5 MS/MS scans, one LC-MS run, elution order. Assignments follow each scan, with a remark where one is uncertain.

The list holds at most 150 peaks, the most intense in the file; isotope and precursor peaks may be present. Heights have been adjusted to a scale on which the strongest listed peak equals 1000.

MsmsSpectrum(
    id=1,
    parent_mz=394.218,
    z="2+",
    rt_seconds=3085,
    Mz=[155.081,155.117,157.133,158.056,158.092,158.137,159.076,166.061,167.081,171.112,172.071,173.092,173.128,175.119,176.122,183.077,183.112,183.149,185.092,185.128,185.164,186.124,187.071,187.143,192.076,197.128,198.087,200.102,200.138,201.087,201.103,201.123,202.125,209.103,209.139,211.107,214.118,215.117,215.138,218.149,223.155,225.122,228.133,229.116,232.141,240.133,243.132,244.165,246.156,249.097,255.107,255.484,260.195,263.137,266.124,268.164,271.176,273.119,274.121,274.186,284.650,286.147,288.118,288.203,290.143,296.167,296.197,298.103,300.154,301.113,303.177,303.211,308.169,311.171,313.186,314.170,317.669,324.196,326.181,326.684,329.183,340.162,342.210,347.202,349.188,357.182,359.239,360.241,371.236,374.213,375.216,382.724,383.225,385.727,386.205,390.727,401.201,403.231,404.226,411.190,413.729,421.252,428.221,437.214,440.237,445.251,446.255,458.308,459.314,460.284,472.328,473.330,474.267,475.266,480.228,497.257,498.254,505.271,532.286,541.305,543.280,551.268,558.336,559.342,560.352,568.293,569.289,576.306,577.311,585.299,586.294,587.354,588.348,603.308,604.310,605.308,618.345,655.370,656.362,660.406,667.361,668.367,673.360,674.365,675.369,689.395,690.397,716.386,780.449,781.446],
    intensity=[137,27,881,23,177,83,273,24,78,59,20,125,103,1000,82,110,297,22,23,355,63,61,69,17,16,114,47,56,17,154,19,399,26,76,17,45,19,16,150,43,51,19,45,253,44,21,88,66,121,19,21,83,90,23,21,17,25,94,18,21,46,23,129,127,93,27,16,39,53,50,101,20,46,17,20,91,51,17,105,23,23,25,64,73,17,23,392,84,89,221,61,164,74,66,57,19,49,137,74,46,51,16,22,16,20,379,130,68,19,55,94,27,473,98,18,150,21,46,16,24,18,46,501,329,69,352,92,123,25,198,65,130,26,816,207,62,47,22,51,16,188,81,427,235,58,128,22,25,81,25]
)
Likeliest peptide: ALEALDR (low, 50%); AIEALDR (low, 50%)
Fragment matches for the leading candidate:
* 157.133 = a2
* 158.092 = y1-17
* 158.137 = a2+i
* 175.119 = y1
* 176.122 = y1+i
* 185.128 = b2
* 273.119 = y2-17
* 274.121 = y2-17+i
* 290.143 = y2
* 300.154 = internal-ALD
* 314.170 = b3
* 386.205 = y3-17
* 403.231 = y3
* 474.267 = y4
* 475.266 = y4+i
* 585.299 = y5-18
* 603.308 = y5
* 604.310 = y5+i
* 605.308 = y5+2i
* 716.386 = y6

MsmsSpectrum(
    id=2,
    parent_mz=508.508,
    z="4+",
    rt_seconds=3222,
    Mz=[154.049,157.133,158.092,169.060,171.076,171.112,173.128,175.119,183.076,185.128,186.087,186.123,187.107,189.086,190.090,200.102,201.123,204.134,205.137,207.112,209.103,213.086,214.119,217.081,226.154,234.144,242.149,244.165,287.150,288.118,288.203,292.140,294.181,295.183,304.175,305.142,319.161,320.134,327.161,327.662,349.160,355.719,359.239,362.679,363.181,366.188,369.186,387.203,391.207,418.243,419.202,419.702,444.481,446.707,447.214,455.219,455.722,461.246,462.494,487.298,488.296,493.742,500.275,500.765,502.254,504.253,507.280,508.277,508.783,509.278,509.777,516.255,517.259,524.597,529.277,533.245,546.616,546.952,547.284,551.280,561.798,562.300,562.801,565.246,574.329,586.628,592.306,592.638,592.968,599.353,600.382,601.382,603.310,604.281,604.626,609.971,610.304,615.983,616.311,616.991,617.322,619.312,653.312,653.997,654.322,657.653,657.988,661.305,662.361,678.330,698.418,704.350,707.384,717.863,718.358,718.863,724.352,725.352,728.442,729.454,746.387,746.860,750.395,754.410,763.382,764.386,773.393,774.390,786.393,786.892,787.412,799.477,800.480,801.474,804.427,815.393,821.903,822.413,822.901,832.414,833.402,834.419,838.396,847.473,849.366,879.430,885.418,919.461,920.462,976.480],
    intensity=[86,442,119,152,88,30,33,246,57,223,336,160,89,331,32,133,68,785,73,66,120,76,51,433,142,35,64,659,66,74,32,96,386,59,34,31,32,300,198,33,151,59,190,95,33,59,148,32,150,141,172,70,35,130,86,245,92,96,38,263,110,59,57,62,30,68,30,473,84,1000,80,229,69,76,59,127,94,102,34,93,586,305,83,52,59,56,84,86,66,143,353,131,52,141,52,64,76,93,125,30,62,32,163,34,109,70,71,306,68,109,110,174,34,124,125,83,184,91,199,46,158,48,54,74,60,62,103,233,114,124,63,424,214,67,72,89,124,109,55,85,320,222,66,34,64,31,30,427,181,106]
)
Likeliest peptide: ANAHFRPDPDRPPLGADGK (fairly high, 90%)
Calculated mass: 2030.0082 Da
Protein match: Sarcosine oxidase, alpha subunit family (SPO2345, Q5LQY7)
Position in protein: 436-454
Taxon: Ruegeria pomeroyi
Fragment matches:
* 158.092 = a2
* 169.060 = b2-17
* 186.087 = b2
* 186.123 = y2-18
* 187.107 = y2-17
* 204.134 = y2
* 205.137 = y2+i
* 304.175 = y9(3+)
* 319.161 = y3
* 444.481 = y16(4+)
* 446.707 = b8-17(2+)
* 447.214 = y5
* 455.219 = b8(2+)
* 455.722 = b8(2+)+i
* 504.253 = precursor-17(4+)
* 546.616 = y15(3+)
* 546.952 = y15(3+)+i
* 547.284 = y15(3+)+2i
* 561.798 = y11(2+)
* 562.300 = y11(2+)+i
* 562.801 = y11(2+)+2i
* 592.306 = y16(3+)
* 592.638 = y16(3+)+i
* 592.968 = y16(3+)+2i
* 609.971 = b17(3+)
* 610.304 = b17(3+)+i
* 615.983 = y17(3+)
* 619.312 = y12(2+)
* 653.997 = y18(3+)
* 754.410 = y8
* 879.430 = y16-17(2+)
Probably co-isolated: SEAQLQAIR/2 at m/z 508.28, with y1 175.119, b2 217.081, b3 288.118, y2 288.203, y3 359.239, y4 487.298, y5 600.382, y6 728.442, y7 799.477

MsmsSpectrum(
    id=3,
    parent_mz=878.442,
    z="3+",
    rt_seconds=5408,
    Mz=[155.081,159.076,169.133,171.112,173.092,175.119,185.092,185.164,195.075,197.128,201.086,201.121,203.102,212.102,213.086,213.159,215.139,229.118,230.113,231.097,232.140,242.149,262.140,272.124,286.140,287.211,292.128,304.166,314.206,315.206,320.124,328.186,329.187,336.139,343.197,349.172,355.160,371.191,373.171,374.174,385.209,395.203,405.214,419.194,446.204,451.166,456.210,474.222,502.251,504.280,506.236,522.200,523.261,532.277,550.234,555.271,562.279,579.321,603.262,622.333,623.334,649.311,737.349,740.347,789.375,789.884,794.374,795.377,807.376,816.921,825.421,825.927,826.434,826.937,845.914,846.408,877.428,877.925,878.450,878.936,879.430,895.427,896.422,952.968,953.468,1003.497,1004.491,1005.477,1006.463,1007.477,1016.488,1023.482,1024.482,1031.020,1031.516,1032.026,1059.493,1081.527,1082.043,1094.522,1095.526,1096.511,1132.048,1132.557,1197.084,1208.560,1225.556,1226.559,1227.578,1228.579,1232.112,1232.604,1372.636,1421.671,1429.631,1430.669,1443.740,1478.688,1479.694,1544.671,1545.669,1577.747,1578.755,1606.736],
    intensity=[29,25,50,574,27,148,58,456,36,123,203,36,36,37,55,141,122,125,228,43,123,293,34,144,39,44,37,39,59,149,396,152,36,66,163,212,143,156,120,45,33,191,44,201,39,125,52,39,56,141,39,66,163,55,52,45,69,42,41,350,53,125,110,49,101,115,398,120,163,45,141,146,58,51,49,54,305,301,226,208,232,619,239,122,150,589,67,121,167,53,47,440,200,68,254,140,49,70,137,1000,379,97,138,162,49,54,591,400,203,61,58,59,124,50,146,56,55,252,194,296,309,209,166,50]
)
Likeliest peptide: VAAETTGVDVIVGGHSNTYLSNVSDK (high, 99%)
Calculated mass: 2632.2980 Da
Protein match: Ser/Thr protein phosphatase/nucleotidase, putative (SPO2904, Q5LPE4)
Position in protein: 226-251
Taxon: Ruegeria pomeroyi
Fragment matches:
* 171.112 = b2
* 242.149 = b3
* 262.140 = y2
* 343.197 = a4
* 349.172 = y3
* 371.191 = b4
* 555.271 = b6-18
* 562.279 = y5
* 649.311 = y6
* 789.375 = y15(2+)
* 789.884 = y15(2+)+i
* 845.914 = y16(2+)
* 846.408 = y16(2+)+i
* 952.968 = y18(2+)
* 953.468 = y18(2+)+i
* 1031.020 = y20(2+)
* 1081.527 = y21(2+)
* 1132.048 = y22(2+)
* 1132.557 = y22(2+)+i
* 1227.578 = y11
* 1228.579 = y11+i
* 1232.112 = y24(2+)
* 1232.604 = y24(2+)+i
* 1421.671 = y13
* 1478.688 = y14
* 1479.694 = y14+i
* 1577.747 = y15
* 1578.755 = y15+i
Probably co-isolated: VIDGFMAQTGDVQYGR/2 at m/z 878.92, with y1 175.119, b2 213.159, y2 232.140, b3 328.186, b4 385.209, y3 395.203, y4 523.261, b5 532.277, y5 622.333, y7 794.374, y8 895.427, y9 1023.482, y10 1094.522, y11 1225.556, y12 1372.636, y14 1544.671

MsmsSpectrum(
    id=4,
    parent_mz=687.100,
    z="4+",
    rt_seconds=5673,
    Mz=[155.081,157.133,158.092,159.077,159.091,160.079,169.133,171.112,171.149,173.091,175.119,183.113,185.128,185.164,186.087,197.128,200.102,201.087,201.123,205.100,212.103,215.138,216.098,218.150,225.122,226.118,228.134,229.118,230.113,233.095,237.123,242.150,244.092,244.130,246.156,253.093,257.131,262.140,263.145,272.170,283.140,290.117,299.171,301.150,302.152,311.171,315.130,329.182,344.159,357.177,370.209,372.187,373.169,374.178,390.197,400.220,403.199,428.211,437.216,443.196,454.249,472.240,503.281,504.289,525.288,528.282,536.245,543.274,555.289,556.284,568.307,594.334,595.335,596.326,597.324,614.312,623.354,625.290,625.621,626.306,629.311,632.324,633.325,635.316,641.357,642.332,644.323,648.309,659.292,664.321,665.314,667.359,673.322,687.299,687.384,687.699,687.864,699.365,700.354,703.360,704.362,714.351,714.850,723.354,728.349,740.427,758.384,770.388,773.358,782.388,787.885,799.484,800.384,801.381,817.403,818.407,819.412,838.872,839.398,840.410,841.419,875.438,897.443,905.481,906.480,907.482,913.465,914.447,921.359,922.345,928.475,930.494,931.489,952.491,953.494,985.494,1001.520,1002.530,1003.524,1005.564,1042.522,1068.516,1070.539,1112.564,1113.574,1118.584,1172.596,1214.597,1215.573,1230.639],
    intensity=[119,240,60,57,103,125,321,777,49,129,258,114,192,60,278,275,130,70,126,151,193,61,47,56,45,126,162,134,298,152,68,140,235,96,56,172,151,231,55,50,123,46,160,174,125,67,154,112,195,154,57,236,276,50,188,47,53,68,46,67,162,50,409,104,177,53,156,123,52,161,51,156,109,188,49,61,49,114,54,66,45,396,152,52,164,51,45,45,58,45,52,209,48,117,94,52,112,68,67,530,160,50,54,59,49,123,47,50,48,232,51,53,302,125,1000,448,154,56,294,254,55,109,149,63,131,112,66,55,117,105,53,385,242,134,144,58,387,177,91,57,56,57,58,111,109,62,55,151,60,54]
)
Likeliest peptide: AVMTGANTAGVDKEVATQALNAELQDK (fairly high, 90%)
Calculated mass: 2744.3651 Da
Protein match: NADH-quinone oxidoreductase subunit B (nuoB, Q5LPR4)
Position in protein: 2-28
Taxon: Ruegeria pomeroyi
Fragment matches:
* 171.112 = b2
* 212.103 = internal-TGA-18
* 228.134 = internal-AGV
* 230.113 = internal-TGA
* 244.130 = y2-18
* 262.140 = y2
* 263.145 = y2+i
* 283.140 = internal-ATQ-18
* 290.117 = internal-MTG
* 299.171 = internal-ALN
* 301.150 = internal-ATQ
* 315.130 = internal-NAE
* 329.182 = internal-TAGV
* 357.177 = internal-LQD
* 370.209 = internal-ALNA
* 372.187 = y3-18
* 373.169 = y3-17
* 390.197 = y3
* 400.220 = internal-GVDK
* 403.199 = b4
* 428.211 = internal-LNAE
* 472.240 = internal-VDKE
* 503.281 = y4
* 504.289 = y4+i
* 556.284 = y10-18(2+)
* 614.312 = y5-18
* 632.324 = y5
* 633.325 = y5+i
* 642.332 = y12-18(2+)
* 664.321 = b14-18(2+)
* 667.359 = y19(3+)
* 673.322 = b14(2+)
* 703.360 = y6
* 704.362 = y6+i
* 714.351 = b15-17(2+)
* 714.850 = b15-17(2+)+i
* 728.349 = b8-18
* 758.384 = b16(2+)
* 800.384 = y7-17
* 801.381 = y7-17+i
* 817.403 = y7
* 818.407 = y7+i
* 819.412 = y7+2i
* 913.465 = y8-17
* 930.494 = y8
* 1001.520 = y9
* 1002.530 = y9+i
* 1003.524 = y9+2i
* 1042.522 = y20-17(2+)
* 1112.564 = y10-17
* 1113.574 = y10-17+i
* 1230.639 = y11
Probably co-isolated: IAPVMDSEFDLGDAAAAHAR/3 at m/z 686.33, with y1 175.119, b2 185.128, y2 246.156, y4 454.249, y5 525.288, y6 596.326, y8 782.388, y10 952.491, y12 1214.597

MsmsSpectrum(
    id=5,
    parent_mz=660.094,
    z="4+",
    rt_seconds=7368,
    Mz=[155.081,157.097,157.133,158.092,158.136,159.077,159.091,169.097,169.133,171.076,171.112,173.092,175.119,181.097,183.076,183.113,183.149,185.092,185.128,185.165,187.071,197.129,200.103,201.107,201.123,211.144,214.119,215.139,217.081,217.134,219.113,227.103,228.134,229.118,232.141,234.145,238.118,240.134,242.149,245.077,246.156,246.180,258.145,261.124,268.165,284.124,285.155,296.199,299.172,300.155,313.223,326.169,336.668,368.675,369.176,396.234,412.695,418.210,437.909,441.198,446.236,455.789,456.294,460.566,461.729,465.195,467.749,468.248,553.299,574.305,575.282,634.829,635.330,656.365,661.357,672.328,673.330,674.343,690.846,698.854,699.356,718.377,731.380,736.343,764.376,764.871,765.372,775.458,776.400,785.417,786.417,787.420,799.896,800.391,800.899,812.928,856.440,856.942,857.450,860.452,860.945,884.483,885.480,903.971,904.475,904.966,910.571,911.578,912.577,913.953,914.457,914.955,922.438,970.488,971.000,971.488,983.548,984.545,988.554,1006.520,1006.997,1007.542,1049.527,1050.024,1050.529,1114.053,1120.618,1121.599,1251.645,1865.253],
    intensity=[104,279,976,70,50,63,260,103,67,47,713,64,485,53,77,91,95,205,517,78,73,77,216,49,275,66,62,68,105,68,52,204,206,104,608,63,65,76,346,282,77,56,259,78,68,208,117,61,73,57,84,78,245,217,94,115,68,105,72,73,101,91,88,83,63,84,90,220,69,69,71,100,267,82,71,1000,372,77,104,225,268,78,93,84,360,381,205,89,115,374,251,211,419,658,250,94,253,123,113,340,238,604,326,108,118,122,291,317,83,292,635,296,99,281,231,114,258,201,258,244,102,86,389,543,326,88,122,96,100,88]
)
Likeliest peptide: AIGVAQSALDIAMQYAQDRKQFGR (high, 99%)
Calculated mass: 2636.3493 Da
Protein match: Isobutyryl-CoA dehydrogenase (SPO0693, Q5LVK7)
Position in protein: 435-458
Taxon: Ruegeria pomeroyi
Fragment matches:
* 157.133 = a2
* 158.092 = y1-17
* 158.136 = a2+i
* 175.119 = y1
* 185.128 = b2
* 228.134 = internal-GVA
* 232.141 = y2
* 242.149 = b3
* 299.172 = internal-VAQ
* 300.155 = internal-ALD
* 396.234 = y6(2+)
* 553.299 = y9(2+)
* 634.829 = y10(2+)
* 698.854 = y11(2+)
* 699.356 = y11(2+)+i
* 764.376 = y12(2+)
* 764.871 = y12(2+)+i
* 765.372 = y12(2+)+2i
* 799.896 = y13(2+)
* 856.440 = y14(2+)
* 856.942 = y14(2+)+i
* 857.450 = y14(2+)+2i
* 913.953 = y15(2+)
* 914.457 = y15(2+)+i
* 914.955 = y15(2+)+2i
* 970.488 = y16(2+)
* 1049.527 = y18(2+)
* 1050.024 = y18(2+)+i
* 1050.529 = y18(2+)+2i

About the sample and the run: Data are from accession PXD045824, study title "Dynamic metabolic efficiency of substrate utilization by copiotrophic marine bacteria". The study covers Alteromonas macleodii and Ruegeria pomeroyi DSS-3. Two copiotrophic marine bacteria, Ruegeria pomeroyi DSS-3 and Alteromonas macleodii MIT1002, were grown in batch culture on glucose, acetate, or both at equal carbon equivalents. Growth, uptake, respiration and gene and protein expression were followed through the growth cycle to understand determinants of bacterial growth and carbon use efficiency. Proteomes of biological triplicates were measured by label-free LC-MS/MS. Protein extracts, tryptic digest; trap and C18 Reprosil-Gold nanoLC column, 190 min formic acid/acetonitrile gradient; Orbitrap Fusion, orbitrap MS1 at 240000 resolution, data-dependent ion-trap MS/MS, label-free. Sample details: strain: DSS-3; material: cells; medium: acetate. Proteins were proteolysed with trypsin. The experiment used Orbitrap Fusion as its mass spectrometer.